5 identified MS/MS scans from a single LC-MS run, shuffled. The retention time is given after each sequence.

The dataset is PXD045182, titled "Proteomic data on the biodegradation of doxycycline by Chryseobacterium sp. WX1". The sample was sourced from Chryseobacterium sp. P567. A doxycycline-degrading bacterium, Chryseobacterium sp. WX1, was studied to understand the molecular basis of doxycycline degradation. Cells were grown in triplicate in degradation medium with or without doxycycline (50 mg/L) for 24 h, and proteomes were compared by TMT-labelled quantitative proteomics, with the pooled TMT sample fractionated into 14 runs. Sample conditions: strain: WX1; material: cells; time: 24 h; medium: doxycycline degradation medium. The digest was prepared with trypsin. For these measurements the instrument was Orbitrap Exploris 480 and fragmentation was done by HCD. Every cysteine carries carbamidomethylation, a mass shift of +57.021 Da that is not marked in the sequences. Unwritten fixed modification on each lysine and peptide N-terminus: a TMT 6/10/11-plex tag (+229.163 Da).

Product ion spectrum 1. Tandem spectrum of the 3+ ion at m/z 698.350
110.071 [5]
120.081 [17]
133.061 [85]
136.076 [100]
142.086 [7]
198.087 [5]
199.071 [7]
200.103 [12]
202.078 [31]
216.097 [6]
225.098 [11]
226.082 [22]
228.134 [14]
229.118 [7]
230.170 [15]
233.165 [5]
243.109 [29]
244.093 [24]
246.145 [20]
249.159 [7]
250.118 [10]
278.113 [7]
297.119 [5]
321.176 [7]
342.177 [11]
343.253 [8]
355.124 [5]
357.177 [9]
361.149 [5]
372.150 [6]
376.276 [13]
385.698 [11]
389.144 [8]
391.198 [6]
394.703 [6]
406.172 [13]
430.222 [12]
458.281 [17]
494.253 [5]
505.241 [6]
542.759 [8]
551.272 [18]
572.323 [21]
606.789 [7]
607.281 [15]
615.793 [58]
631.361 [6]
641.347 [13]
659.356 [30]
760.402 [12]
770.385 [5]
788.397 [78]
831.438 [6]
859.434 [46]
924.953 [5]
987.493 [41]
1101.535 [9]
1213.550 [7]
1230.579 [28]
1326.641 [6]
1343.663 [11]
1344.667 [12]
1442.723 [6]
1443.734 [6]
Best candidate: LDNSEAQNELVQNYLN
Reliability: 99%
Close rivals: none in contention
What each peak is:
| m/z | ion |
|---|---|
| 133.061 | y1 |
| 136.076 | immonium Y |
| 200.103 | int. AQ |
| 216.097 | int. NE-28 |
| 226.082 | int. NE-18 |
| 228.134 | y2-18 |
| 229.118 | y2-17 |
| 230.170 | intact tag |
| 243.109 | int. QN |
| 244.093 | int. NE |
| 246.145 | y2 |
| 250.118 | int. NY-28 |
| 278.113 | int. NY |
| 342.177 | int. VQN |
| 343.253 | b1 |
| 357.177 | int. NEL |
| 372.150 | int. QNE |
| 391.198 | y3-18 |
| 406.172 | int. QNY |
| 458.281 | b2 |
| 505.241 | y4-18 |
| 572.323 | b3 |
| 631.361 | a4 |
| 641.347 | b4-18 |
| 659.356 | b4 |
| 760.402 | a5 |
| 770.385 | b5-18 |
| 788.397 | b5 |
| 831.438 | a6 |
| 859.434 | b6 |
| 987.493 | b7 |
| 1101.535 | b8 |
| 1213.550 | b9-17 |
| 1230.579 | b9 |
| 1326.641 | b10-17 |
| 1343.663 | b10 |
| 1344.667 | b10 13C |
| 1442.723 | b11 |
| 1443.734 | b11 13C |
tR = 36.2 min

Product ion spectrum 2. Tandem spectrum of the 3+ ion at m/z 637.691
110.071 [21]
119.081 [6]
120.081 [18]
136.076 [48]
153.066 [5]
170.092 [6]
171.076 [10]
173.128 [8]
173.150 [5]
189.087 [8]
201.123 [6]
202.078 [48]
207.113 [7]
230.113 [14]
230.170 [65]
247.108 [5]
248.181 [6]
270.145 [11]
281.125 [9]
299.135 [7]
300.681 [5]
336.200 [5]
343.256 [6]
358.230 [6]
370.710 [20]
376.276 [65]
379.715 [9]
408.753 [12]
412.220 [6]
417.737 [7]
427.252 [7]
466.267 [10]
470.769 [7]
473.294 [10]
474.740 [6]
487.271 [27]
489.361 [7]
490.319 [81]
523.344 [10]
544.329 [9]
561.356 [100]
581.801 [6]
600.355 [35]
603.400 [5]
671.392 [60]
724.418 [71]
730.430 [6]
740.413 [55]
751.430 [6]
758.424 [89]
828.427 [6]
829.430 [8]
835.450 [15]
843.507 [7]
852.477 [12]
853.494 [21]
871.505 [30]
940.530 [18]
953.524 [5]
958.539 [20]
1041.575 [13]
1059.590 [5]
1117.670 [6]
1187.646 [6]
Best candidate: QELASLSTQYANK
Reliability: 99%
Close rivals: none in contention
What each peak is:
| m/z | ion |
|---|---|
| 136.076 | immonium Y |
| 171.076 | int. ST-18 |
| 173.128 | int. SL-28 |
| 189.087 | int. ST |
| 201.123 | int. SL |
| 230.113 | int. TQ |
| 230.170 | intact tag |
| 358.230 | b1 |
| 376.276 | y1 |
| 473.294 | y2-17 |
| 487.271 | b2 |
| 490.319 | y2 |
| 544.329 | y3-17 |
| 561.356 | y3 |
| 600.355 | b3 |
| 671.392 | b4 |
| 724.418 | y4 |
| 730.430 | a5 |
| 740.413 | b5-18 |
| 758.424 | b5 |
| 835.450 | y5-17 |
| 852.477 | y5 |
| 853.494 | b6-18 |
| 871.505 | b6 |
| 940.530 | b7-18 |
| 953.524 | y6 |
| 958.539 | b7 |
| 1041.575 | b8-18 |
| 1059.590 | b8 |
| 1187.646 | b9 |
tR = 30.9 min

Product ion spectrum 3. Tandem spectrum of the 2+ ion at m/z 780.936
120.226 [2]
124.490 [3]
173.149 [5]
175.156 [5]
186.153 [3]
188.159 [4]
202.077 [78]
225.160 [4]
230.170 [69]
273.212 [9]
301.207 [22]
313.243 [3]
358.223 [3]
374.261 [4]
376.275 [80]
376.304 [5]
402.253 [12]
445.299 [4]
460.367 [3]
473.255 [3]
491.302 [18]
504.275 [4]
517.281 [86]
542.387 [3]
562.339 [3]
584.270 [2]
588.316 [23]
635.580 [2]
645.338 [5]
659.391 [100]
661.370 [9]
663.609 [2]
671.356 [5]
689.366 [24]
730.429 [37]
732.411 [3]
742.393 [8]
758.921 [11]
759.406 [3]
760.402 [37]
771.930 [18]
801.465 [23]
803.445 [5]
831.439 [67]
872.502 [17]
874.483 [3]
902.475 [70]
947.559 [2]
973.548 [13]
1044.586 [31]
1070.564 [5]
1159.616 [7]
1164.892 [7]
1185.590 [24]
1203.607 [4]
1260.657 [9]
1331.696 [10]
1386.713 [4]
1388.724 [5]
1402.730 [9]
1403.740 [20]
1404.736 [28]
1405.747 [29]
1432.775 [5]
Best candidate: ATDATAAAPADK
Reliability: 99%
Close rivals: none in contention
What each peak is:
| m/z | ion |
|---|---|
| 230.170 | intact tag |
| 273.212 | a1 |
| 301.207 | b1 |
| 374.261 | a2 |
| 376.275 | y1 |
| 402.253 | b2 |
| 491.302 | y2 |
| 517.281 | b3 |
| 562.339 | y3 |
| 588.316 | b4 |
| 659.391 | y4 |
| 661.370 | a5 |
| 671.356 | b5-18 |
| 689.366 | b5 |
| 730.429 | y5 |
| 732.411 | a6 |
| 742.393 | b6-18 |
| 760.402 | b6 |
| 771.930 | precursor-18(2+) |
| 801.465 | y6 |
| 803.445 | a7 |
| 831.439 | b7 |
| 872.502 | y7 |
| 874.483 | a8 |
| 902.475 | b8 |
| 973.548 | y8 |
| 1044.586 | y9 |
| 1070.564 | b10 |
| 1159.616 | y10 |
| 1185.590 | b11 |
| 1260.657 | y11 |
tR = 17.0 min

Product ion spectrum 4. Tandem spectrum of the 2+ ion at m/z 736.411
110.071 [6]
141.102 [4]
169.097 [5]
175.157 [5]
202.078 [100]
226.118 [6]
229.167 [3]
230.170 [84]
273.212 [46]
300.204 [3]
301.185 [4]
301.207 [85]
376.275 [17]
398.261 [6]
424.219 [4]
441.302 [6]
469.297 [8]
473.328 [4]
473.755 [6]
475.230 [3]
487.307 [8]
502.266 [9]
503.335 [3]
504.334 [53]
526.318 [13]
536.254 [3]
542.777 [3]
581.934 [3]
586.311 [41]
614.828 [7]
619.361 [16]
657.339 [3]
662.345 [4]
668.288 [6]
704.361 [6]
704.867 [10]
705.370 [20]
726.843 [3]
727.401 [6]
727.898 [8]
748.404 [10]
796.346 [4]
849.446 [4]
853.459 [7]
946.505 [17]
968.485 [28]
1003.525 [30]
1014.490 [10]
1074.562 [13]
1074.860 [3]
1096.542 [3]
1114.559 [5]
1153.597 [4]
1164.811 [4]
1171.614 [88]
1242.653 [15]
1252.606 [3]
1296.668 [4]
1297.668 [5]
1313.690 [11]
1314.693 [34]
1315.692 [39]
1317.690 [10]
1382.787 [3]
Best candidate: APAGPTEDQK
Reliability: 99%
Close rivals: none in contention
What each peak is:
| m/z | ion |
|---|---|
| 141.102 | int. PA-28 |
| 169.097 | int. PA |
| 226.118 | int. PAG |
| 230.170 | intact tag |
| 273.212 | a1 |
| 301.207 | b1 |
| 376.275 | y1 |
| 398.261 | b2 |
| 424.219 | int. PAGPT |
| 441.302 | a3 |
| 469.297 | b3 |
| 473.755 | y6(2+) |
| 487.307 | y2-17 |
| 502.266 | y7(2+) |
| 504.334 | y2 |
| 526.318 | b4 |
| 586.311 | y9(2+) |
| 619.361 | y3 |
| 727.401 | precursor-18(2+) |
| 727.898 | precursor-17(2+) |
| 748.404 | y4 |
| 849.446 | y5 |
| 853.459 | b7 |
| 946.505 | y6 |
| 968.485 | b8 |
| 1003.525 | y7 |
| 1074.562 | y8 |
| 1096.542 | b9 |
| 1153.597 | y9-18 |
| 1171.614 | y9 |
tR = 16.8 min

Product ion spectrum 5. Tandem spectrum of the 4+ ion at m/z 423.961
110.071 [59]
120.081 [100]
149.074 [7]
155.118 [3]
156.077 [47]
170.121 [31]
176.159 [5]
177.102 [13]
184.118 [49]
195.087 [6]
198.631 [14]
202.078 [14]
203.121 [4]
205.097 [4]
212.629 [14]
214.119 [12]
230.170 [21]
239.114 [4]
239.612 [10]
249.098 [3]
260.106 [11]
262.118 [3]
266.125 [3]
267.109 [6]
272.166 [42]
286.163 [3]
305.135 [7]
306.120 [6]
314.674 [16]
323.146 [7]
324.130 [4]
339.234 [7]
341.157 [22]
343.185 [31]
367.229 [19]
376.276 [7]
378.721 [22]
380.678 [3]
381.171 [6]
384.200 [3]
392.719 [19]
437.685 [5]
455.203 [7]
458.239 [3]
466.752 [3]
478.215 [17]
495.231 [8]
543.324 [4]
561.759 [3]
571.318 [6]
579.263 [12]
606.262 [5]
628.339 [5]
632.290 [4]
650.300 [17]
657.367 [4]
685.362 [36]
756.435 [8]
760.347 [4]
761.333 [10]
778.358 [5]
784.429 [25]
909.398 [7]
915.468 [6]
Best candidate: HGFGGVMQATHGQH
Reliability: 99%
Close rivals: none in contention
What each peak is:
| m/z | ion |
|---|---|
| 110.071 | immonium H |
| 120.081 | immonium F |
| 156.077 | y1 |
| 177.102 | int. GF-28 |
| 184.118 | b1(2+) |
| 195.087 | int. HG |
| 205.097 | int. GF |
| 212.629 | b2(2+) |
| 214.119 | int. GGV |
| 230.170 | intact tag |
| 239.114 | int. TH |
| 239.612 | y4(2+) |
| 260.106 | int. MQ |
| 262.118 | int. GFG |
| 266.125 | y2-18 |
| 267.109 | y2-17 |
| 286.163 | b3(2+) |
| 314.674 | b4(2+) |
| 323.146 | y3-18 |
| 324.130 | y3-17 |
| 339.234 | a1 |
| 341.157 | y3 |
| 343.185 | b5(2+) |
| 367.229 | b1 |
| 380.678 | y7-18(2+) |
| 381.171 | y7-17(2+) |
| 392.719 | b6(2+) |
| 455.203 | y8(2+) |
| 458.239 | b7(2+) |
| 478.215 | y4 |
| 543.324 | a3 |
| 561.759 | y11(2+) |
| 571.318 | b3 |
| 579.263 | y5 |
| 628.339 | b4 |
| 632.290 | y6-18 |
| 650.300 | y6 |
| 657.367 | a5 |
| 685.362 | b5 |
| 756.435 | a6 |
| 760.347 | y7-18 |
| 761.333 | y7-17 |
| 778.358 | y7 |
| 784.429 | b6 |
| 909.398 | y8 |
| 915.468 | b7 |
tR = 16.4 min